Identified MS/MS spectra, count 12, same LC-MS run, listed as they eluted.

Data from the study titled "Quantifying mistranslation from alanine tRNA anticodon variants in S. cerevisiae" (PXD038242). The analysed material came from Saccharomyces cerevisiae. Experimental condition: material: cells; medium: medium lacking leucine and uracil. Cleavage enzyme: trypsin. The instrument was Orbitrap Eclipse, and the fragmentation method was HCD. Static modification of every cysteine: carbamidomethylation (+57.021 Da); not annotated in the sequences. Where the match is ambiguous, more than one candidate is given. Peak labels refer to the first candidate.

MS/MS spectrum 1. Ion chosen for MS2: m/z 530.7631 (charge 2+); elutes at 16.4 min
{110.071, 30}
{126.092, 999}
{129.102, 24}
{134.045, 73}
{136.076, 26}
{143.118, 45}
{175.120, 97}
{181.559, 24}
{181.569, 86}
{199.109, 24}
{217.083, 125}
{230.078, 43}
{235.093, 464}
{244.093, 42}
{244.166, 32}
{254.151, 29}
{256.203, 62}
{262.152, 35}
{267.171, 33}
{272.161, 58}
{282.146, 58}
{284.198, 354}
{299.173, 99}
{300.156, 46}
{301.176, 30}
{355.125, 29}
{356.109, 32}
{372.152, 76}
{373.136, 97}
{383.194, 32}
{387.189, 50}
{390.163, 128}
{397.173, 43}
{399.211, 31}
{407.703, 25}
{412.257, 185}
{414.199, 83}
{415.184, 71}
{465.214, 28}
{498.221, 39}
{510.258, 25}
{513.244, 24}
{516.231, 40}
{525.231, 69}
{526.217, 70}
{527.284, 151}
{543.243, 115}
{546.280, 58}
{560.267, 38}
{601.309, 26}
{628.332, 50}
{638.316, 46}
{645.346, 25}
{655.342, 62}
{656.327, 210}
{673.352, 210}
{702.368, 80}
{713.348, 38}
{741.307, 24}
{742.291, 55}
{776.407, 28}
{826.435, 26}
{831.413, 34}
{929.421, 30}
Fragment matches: y1 134.05 | y2 235.09 | b2 284.20 | b3 412.26 | b4 527.28 | b5 656.33 | b6 826.44 | y2-H2O 217.08 | y3-H2O 387.19 | y4-H2O 516.23 | y7-H2O 929.42 | y7-H2O 2+ 465.21 | b2-NH3 267.17 | b4-NH3 510.26 | b5-H2O 638.32 | a2 256.20 | a5 628.33 | int. QDE-H2O 355.13 | int. QDE 373.14 | int. DEK[Acetyl]-H2O 397.17 | int. K[Acetyl]QD 414.20 | int. DEK[Acetyl] 415.18 | int. K[Acetyl]QDE 543.24 | K(ac)-NH3 immonium 126.09 | K(ac) immonium 143.12
Peptide call: IK[Acetyl]QDEK[Acetyl]TD
Match confidence: probable
Lower-ranked matches: none close
Calculated monoisotopic mass: 1059.5084 Da | Protein: Dol-P-Man:Man(7)GlcNAc(2)-PP-Dol alpha-1,6-mannosyltransferase (ALG12, P53730) | Protein positions: 544-551 | Organism: Saccharomyces cerevisiae

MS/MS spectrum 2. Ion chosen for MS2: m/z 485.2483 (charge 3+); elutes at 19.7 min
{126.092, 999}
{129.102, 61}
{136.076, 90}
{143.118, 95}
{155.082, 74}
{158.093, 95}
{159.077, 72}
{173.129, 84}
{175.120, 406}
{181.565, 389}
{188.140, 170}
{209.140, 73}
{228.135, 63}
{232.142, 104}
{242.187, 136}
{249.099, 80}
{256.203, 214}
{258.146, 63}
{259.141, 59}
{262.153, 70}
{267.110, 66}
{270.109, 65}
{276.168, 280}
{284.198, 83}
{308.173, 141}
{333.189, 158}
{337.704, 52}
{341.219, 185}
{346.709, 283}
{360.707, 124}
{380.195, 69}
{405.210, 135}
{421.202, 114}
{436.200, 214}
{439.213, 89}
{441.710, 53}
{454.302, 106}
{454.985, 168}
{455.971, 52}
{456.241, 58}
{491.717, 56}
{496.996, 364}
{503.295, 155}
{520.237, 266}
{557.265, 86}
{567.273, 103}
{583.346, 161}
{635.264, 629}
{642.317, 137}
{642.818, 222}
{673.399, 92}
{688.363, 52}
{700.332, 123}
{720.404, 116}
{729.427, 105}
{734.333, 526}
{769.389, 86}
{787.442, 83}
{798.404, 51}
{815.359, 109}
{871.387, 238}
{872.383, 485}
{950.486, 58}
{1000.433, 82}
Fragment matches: y1 175.12 | y2 276.17 | y3 405.21 | y4 520.24 | y5 635.26 | y6 734.33 | y7 871.39 | y7 2+ 436.20 | y8 1000.43 | y9 2+ 557.27 | y10 2+ 642.32 | b2 341.22 | b3 454.30 | b4 583.35 | b5 720.40 | b5 2+ 360.71 | y1-NH3 158.09 | y2-NH3 259.14 | y8-H2O 2+ 491.72 | a1 143.12 | int. IEH 380.20 | K(ac)-NH3 immonium 126.09
Peptide call: K[Acetyl]K[Acetyl]IEHVDDETR
Match confidence: probable
Lower-ranked matches: none close
Calculated monoisotopic mass: 1452.7209 Da | Protein: Peroxisomal membrane protein PEX13 (PEX13, P80667) | Protein positions: 374-384 | Organism: Saccharomyces cerevisiae

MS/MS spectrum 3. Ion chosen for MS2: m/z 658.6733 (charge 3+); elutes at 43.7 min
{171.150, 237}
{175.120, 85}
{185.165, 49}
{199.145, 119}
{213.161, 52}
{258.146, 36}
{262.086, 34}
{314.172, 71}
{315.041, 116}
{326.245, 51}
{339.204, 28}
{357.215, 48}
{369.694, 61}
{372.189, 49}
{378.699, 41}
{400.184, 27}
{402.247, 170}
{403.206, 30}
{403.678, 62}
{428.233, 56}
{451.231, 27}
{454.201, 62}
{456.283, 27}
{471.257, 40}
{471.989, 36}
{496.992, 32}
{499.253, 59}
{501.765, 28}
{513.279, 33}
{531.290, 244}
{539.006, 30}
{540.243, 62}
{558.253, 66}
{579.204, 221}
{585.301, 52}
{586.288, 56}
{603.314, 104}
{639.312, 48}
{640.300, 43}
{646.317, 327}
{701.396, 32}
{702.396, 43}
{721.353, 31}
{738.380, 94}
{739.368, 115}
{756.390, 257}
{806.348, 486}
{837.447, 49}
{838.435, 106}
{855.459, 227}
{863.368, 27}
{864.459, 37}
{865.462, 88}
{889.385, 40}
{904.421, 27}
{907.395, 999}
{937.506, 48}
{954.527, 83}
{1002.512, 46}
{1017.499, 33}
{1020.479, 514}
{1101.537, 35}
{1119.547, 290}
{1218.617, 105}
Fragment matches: y1 175.12 | y3 402.25 | y4 531.29 | y5 646.32 | y6 806.35 | y6 2+ 403.68 | y7 907.40 | y7 2+ 454.20 | y8 1020.48 | y9 1119.55 | y10 1218.62 | y12 2+ 738.38 | b2 199.15 | b3 314.17 | b5 499.25 | b6 586.29 | b7 756.39 | b7 2+ 378.70 | b8 855.46 | b8 2+ 428.23 | b9 954.53 | y4-H2O 513.28 | y7-H2O 889.39 | y9-H2O 1101.54 | b7-NH3 739.37 | b7-H2O 2+ 369.69 | b8-H2O 837.45 | b8-NH3 838.44 | b9-NH3 937.51 | a2 171.15 | a5 471.26 | int. VI-CO 185.17 | int. VI 213.16 | int. SK[Acetyl] 258.15 | int. TC 262.09 | int. SK[Acetyl]V-H2O 339.20 | int. SK[Acetyl]V 357.22 | int. NSK[Acetyl] 372.19 | int. VDAN 400.18 | int. SK[Acetyl]VV 456.28
Peptide call: VVDANSK[Acetyl]VVITCDEGK[Acetyl]R
Match confidence: probable
Lower-ranked matches: none close
Calculated monoisotopic mass: 1972.9888 Da | Protein: Acetyl-coenzyme A synthetase 2 (ACS2, P52910) | Protein positions: 190-206 | Organism: Saccharomyces cerevisiae

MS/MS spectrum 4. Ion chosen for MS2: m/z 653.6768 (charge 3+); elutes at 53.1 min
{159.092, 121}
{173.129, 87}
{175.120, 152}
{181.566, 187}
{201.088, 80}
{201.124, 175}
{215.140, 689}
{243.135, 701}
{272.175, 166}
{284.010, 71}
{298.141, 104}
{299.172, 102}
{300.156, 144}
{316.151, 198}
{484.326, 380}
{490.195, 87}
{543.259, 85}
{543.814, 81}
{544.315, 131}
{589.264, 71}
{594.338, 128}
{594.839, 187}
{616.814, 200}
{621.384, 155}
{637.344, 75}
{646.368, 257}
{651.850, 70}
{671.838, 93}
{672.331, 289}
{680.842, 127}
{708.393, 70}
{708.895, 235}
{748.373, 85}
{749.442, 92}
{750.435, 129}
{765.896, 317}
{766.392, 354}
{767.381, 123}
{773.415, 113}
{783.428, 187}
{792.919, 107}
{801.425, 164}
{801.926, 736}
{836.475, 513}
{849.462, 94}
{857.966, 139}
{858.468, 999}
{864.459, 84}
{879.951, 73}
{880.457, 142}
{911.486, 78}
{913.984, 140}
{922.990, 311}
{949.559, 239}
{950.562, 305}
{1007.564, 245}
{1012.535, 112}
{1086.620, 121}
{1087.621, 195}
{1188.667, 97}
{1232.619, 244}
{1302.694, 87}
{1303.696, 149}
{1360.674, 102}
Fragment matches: y6 646.37 | y7 783.43 | y8 911.49 | y9 1012.54 | y11 1232.62 | y11 2+ 616.81 | y12 1360.67 | y12 2+ 680.84 | y13 2+ 765.90 | y15 2+ 879.95 | b2 201.12 | b3 316.15 | y12-H2O 2+ 671.84 | y12-NH3 2+ 672.33 | b3-H2O 298.14 | a2 173.13 | y13 2+ isotope 766.39 | y15 2+ isotope 880.46
Peptide call: LSDIK[Acetyl]QGYTQHGGLRPF
Match confidence: confident
Lower-ranked matches: none close
Calculated monoisotopic mass: 1958.0010 Da | Protein: Proteasome subunit alpha type-3 (PRE9, P23638) | Protein positions: 115-131 | Organism: Saccharomyces cerevisiae

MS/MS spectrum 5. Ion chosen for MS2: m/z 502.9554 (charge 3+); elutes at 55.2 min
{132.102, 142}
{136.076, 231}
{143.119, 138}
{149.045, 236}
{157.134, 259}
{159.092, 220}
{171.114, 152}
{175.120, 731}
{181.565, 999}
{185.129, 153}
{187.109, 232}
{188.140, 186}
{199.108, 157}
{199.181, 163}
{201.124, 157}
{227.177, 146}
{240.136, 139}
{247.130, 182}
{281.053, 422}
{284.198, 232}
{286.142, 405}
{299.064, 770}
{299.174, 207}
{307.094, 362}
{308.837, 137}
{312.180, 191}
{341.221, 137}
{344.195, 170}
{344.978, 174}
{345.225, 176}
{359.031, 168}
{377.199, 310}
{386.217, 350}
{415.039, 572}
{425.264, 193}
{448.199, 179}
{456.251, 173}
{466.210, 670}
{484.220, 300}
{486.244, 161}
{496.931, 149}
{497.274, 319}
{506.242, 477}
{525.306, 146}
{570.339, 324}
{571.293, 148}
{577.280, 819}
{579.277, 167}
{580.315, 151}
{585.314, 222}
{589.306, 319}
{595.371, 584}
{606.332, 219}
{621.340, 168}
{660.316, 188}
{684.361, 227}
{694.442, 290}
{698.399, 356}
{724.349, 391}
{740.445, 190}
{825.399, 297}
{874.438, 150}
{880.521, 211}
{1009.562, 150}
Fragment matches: y1 175.12 | y2 312.18 | y3 425.26 | y4 595.37 | y5 694.44 | y6 880.52 | y7 1009.56 | b2 284.20 | K(ac) immonium 143.12 | W immonium 159.09
Peptide call: LK[Acetyl]DVEWVK[Acetyl]LHR
Match confidence: probable
Lower-ranked matches: none close
Calculated monoisotopic mass: 1505.8354 Da | Protein: Ribonuclease MRP protein subunit RMP1 (RMP1, Q12530) | Protein positions: 62-72 | Organism: Saccharomyces cerevisiae

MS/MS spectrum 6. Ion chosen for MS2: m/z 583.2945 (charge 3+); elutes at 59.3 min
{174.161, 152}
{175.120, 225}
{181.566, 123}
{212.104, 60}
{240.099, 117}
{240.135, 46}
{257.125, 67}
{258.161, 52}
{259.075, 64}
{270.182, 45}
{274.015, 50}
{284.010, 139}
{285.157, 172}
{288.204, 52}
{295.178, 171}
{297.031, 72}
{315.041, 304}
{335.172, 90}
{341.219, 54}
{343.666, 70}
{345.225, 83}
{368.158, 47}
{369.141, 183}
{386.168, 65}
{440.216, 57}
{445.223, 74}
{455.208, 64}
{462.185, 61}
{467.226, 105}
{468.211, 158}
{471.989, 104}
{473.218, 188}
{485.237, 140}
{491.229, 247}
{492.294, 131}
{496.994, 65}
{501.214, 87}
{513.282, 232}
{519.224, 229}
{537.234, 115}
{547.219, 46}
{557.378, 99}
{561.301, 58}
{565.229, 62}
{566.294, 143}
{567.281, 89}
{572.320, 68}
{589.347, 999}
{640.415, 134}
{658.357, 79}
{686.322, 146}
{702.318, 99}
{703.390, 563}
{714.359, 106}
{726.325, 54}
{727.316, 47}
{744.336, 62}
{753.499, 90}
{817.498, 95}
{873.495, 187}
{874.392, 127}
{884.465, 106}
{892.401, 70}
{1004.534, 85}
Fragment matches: y1 175.12 | y2 345.23 | y3 492.29 | y4 589.35 | y4 2+ 295.18 | y5 703.39 | y6 873.50 | y7 1004.53 | b2 257.13 | b3 386.17 | b4 485.24 | b6 744.34 | y4-NH3 572.32 | b2-NH3 240.10 | b3-H2O 368.16 | b3-NH3 369.14 | b4-H2O 467.23 | b4-NH3 468.21 | b5-H2O 566.29 | b5-NH3 567.28 | b6-H2O 726.33 | b6-NH3 727.32 | int. NP 212.10 | int. K[Acetyl]N 285.16 | int. CMK[Acetyl] 462.19
Peptide call: QQEVVCMK[Acetyl]NPFK[Acetyl]R
Match confidence: probable
Lower-ranked matches: none close
Calculated monoisotopic mass: 1746.8545 Da | Protein: Dolichyl-phosphate-mannose--protein mannosyltransferase 2 (PMT2, P31382) | Protein positions: 506-518 | Organism: Saccharomyces cerevisiae

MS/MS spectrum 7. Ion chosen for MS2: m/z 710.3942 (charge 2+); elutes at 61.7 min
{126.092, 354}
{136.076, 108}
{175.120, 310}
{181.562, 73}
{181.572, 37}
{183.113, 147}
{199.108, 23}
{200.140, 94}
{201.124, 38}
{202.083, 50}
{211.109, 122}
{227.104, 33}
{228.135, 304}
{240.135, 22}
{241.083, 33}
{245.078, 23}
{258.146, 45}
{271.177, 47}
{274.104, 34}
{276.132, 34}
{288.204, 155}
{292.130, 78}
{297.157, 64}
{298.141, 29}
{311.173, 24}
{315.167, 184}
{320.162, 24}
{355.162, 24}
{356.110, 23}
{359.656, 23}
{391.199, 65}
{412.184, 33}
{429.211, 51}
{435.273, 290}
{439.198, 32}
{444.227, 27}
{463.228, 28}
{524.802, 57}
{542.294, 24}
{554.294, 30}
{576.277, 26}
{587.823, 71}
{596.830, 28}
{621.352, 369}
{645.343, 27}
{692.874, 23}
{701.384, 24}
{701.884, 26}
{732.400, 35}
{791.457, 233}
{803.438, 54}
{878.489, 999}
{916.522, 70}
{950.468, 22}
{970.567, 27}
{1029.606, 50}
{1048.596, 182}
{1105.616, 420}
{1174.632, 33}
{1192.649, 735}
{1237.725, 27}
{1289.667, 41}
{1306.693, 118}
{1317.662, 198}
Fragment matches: y1 175.12 | y2 288.20 | y3 435.27 | y4 621.35 | y5 791.46 | y6 878.49 | y7 1048.60 | y7 2+ 524.80 | y8 1105.62 | y9 1192.65 | y9 2+ 596.83 | y10 1306.69 | b2 228.14 | b3 315.17 | b5 542.29 | y2-NH3 271.18 | y9-H2O 1174.63 | y9-H2O 2+ 587.82 | y10-NH3 1289.67 | y10-NH3 2+ 645.34 | b2-NH3 211.11 | b3-H2O 297.16 | b3-NH3 298.14 | b4-NH3 355.16 | a2 200.14 | prec-H2O 2+ 701.38 | prec-NH3 2+ 701.88 | int. NS 202.08 | int. K[Acetyl]S-H2O 240.14 | int. K[Acetyl]S 258.15 | int. NSGK[Acetyl] 429.21 | int. SK[Acetyl]W 444.23 | K(ac)-NH3 immonium 126.09
Peptide call: LNSGK[Acetyl]SK[Acetyl]WFIR
Match confidence: probable
Lower-ranked matches: none close
Calculated monoisotopic mass: 1418.7670 Da | Protein: Styryl dye vacuolar localization protein 3 (SVL3, Q03088) | Protein positions: 341-351 | Organism: Saccharomyces cerevisiae

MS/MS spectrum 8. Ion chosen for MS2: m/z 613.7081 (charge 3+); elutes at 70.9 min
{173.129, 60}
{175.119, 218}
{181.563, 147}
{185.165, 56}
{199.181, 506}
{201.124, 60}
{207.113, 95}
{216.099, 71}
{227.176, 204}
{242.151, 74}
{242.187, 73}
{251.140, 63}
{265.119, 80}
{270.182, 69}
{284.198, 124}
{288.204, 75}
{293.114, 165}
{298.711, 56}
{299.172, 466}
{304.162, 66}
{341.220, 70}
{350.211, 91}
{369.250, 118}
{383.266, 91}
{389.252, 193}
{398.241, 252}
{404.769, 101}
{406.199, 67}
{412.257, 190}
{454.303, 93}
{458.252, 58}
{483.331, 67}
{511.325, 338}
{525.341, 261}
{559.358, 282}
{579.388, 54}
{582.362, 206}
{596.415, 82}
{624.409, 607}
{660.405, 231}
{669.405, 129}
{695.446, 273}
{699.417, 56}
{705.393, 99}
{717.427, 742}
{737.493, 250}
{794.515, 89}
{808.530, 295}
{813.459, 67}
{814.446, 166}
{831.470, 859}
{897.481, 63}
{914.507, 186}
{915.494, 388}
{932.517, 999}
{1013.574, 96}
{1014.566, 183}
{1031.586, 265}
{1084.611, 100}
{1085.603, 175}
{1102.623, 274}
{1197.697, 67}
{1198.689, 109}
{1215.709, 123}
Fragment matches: y1 175.12 | y2 288.20 | y3 389.25 | y4 559.36 | y5 660.41 | y6 717.43 | y7 831.47 | y8 932.52 | y9 1031.59 | y10 1102.62 | y11 1215.71 | b2 227.18 | b3 284.20 | b5 525.34 | b6 624.41 | b7 737.49 | b7 2+ 369.25 | b8 808.53 | b8 2+ 404.77 | b9 2+ 454.30 | y6-H2O 699.42 | y6-H2O 2+ 350.21 | y7-H2O 813.46 | y7-NH3 814.45 | y8-H2O 914.51 | y8-NH3 915.49 | y8-NH3 2+ 458.25 | y9-H2O 1013.57 | y9-NH3 1014.57 | y10-H2O 1084.61 | y10-NH3 1085.60 | y11-H2O 1197.70 | y11-NH3 1198.69 | a2 199.18 | a6 596.42 | int. VT-CO 173.13 | int. VT 201.12 | int. TN 216.10 | int. AK[Acetyl] 242.15 | int. K[Acetyl]V-CO 242.19 | int. K[Acetyl]V 270.18 | int. GAK[Acetyl] 299.17 | int. AK[Acetyl]V 341.22 | int. K[Acetyl]VI 383.27 | int. GAK[Acetyl]V 398.24 | int. LGAK[Acetyl] 412.26
Peptide call: ILGAK[Acetyl]VIAVTNGTK[Acetyl]TLR
Match confidence: probable
Lower-ranked matches: none close
Calculated monoisotopic mass: 1838.0989 Da | Protein: Tryptophan synthase (TRP5, P00931) | Protein positions: 448-464 | Organism: Saccharomyces cerevisiae

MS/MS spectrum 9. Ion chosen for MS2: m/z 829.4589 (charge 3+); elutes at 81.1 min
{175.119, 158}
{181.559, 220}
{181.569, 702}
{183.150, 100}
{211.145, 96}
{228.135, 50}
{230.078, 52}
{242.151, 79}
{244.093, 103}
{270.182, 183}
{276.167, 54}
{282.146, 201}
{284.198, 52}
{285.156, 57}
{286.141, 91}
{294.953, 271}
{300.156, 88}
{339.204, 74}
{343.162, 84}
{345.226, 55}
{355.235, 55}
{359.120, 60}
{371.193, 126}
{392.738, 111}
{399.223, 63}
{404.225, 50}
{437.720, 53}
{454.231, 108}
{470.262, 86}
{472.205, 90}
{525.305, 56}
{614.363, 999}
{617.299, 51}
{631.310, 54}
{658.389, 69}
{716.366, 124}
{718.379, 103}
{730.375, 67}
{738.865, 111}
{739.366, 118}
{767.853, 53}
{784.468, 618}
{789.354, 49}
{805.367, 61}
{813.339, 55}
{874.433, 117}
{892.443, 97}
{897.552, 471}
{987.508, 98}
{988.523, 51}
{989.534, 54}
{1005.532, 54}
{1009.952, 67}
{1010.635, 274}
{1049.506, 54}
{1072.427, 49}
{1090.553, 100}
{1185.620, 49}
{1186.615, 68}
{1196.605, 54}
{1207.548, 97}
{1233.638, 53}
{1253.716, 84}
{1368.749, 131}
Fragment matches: y1 175.12 | y2 276.17 | y3 404.23 | y5 614.36 | y6 784.47 | y6 2+ 392.74 | y7 897.55 | y8 1010.64 | y10 1253.72 | y11 1368.75 | b2 270.18 | b5 718.38 | b7 892.44 | b8 1005.53 | b10 1233.64 | b12 2+ 738.87 | b7-H2O 874.43 | b7-H2O 2+ 437.72 | b8-H2O 987.51 | int. PL-CO 183.15 | int. PL 211.15 | int. DN 230.08 | int. LQ 242.15 | int. NE 244.09 | int. IK[Acetyl] 284.20 | int. DK[Acetyl] 286.14 | int. PLQ 339.20 | int. IDN 343.16 | int. DNE 359.12 | int. NELI 470.26 | int. IDNE 472.21 | b12 2+ isotope 739.37
Peptide call: VK[Acetyl]YDK[Acetyl]SSIIDNELIK[Acetyl]PLQTR
Match confidence: probable
Lower-ranked matches: none close
Calculated monoisotopic mass: 2485.3428 Da | Protein: Helicase SWR1 (SWR1, Q05471) | Protein positions: 1150-1169 | Organism: Saccharomyces cerevisiae

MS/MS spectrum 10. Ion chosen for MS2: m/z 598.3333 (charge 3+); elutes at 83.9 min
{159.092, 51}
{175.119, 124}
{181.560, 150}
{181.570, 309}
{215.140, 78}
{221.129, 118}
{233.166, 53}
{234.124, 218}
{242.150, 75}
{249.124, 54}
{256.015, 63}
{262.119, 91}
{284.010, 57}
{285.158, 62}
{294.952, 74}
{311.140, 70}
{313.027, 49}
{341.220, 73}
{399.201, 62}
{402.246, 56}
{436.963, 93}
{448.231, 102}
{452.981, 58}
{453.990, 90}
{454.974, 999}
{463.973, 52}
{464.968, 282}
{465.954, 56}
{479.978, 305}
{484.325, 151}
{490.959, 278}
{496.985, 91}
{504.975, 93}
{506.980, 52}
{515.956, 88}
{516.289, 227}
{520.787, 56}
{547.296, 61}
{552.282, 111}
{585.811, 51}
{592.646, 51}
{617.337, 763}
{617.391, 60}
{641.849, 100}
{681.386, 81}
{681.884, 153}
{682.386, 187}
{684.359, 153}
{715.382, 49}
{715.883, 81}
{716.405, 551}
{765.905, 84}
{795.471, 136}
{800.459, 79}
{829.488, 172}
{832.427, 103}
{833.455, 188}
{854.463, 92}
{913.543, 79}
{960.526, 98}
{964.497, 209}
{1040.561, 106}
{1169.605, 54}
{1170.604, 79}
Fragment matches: y1 175.12 | y3 402.25 | y4 516.29 | y5 617.34 | y6 716.41 | y7 829.49 | y8 960.53 | b2 311.14 | b4 552.28 | b7 833.46 | b8 964.50
Peptide call: FYAK[Acetyl]PLAMLVTNK[Acetyl]GR
Match confidence: probable
Lower-ranked matches: none close
Calculated monoisotopic mass: 1791.9706 Da | Protein: DNA polymerase alpha catalytic subunit A (POL1, P13382) | Protein positions: 961-975 | Organism: Saccharomyces cerevisiae

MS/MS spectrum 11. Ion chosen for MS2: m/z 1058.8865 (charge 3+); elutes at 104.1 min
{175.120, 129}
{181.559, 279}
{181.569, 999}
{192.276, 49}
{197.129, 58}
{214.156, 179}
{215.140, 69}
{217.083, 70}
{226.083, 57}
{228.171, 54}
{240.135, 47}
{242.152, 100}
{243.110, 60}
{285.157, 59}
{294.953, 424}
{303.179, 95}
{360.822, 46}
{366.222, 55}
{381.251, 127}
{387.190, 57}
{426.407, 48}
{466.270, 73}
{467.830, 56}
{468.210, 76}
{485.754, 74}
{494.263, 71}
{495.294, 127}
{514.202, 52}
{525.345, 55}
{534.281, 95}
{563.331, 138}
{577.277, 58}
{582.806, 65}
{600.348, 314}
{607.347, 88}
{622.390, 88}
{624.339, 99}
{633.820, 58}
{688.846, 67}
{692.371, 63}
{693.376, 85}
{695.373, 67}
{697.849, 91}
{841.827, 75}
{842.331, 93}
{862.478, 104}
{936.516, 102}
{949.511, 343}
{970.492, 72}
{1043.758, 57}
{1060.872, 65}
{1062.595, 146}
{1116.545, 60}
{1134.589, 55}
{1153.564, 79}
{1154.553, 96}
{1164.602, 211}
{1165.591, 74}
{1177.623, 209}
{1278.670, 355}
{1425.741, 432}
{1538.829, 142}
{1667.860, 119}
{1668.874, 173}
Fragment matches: y1 175.12 | y2 303.18 | y4 563.33 | y5 692.37 | y6 862.48 | y7 949.51 | y8 1062.60 | y9 1177.62 | y10 1278.67 | y11 1425.74 | y12 1538.83 | y13 1667.86 | b2 242.15 | b5 622.39 | b8 936.52 | b11 2+ 633.82 | b12 2+ 697.85 | b10-H2O 1134.59 | b12-H2O 2+ 688.85 | a2 214.16 | int. PLK[Acetyl] 381.25 | int. SK[Acetyl]E 387.19 | int. PLK[Acetyl]N 495.29 | int. PLK[Acetyl]NE 624.34 | int. PLK[Acetyl]NEA 695.37 | y13 isotope 1668.87
Peptide call: QIPLK[Acetyl]NEASENQLEIFTDISK[Acetyl]EFLQR
Match confidence: probable
Lower-ranked matches: none close
Calculated monoisotopic mass: 3173.6245 Da | Protein: Nucleoporin NUP82 (NUP82, P40368) | Protein positions: 513-538 | Organism: Saccharomyces cerevisiae

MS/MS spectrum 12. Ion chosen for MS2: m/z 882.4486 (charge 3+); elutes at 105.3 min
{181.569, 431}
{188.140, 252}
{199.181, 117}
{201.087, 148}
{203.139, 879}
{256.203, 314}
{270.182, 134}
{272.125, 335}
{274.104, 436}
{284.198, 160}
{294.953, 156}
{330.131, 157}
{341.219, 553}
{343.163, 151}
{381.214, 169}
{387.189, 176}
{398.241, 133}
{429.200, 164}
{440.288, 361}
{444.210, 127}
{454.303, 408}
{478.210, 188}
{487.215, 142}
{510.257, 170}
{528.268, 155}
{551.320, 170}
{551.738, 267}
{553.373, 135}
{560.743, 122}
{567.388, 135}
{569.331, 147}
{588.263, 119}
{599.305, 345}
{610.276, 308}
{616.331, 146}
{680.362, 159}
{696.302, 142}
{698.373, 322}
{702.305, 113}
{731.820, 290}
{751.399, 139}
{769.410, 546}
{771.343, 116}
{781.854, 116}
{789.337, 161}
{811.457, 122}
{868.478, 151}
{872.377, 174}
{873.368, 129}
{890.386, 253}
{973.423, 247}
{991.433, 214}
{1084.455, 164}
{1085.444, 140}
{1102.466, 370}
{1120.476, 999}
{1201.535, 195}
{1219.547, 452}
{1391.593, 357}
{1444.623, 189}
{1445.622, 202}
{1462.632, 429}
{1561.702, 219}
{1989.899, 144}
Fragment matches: y2 203.14 | b3 274.10 | b4 387.19 | b5 444.21 | b7 588.26 | b8 702.31 | b9 789.34 | b10 890.39 | b11 991.43 | b12 1120.48 | b13 1219.55 | b15 1391.59 | b16 1462.63 | b17 1561.70 | b21 1989.90 | b10-H2O 872.38 | b10-NH3 873.37 | b11-H2O 973.42 | b12-H2O 1102.47 | b13-H2O 1201.54 | b16-H2O 1444.62 | int. AE 201.09 | int. K[Acetyl]I-CO 256.20 | int. VK[Acetyl] 270.18 | int. VGD 272.13 | int. K[Acetyl]I 284.20 | int. AEE 330.13 | int. K[Acetyl]K[Acetyl] 341.22 | int. GDLG 343.16 | int. VAEE 429.20 | int. VK[Acetyl]K[Acetyl] 440.29 | int. K[Acetyl]K[Acetyl]I 454.30 | int. EEVK[Acetyl] 528.27 | int. VK[Acetyl]K[Acetyl]I 553.37 | int. K[Acetyl]K[Acetyl]IL 567.39 | int. EVK[Acetyl]K[Acetyl] 569.33 | b16-H2O isotope 1445.62
Peptide call: TGDLGGSNSTTEVGDAVAEEVK[Acetyl]K[Acetyl]ILA
Match confidence: probable
Lower-ranked matches: none close
Calculated monoisotopic mass: 2644.3079 Da | Protein: 3-isopropylmalate dehydrogenase (LEU2, P04173) | Protein positions: 339-364 | Organism: Saccharomyces cerevisiae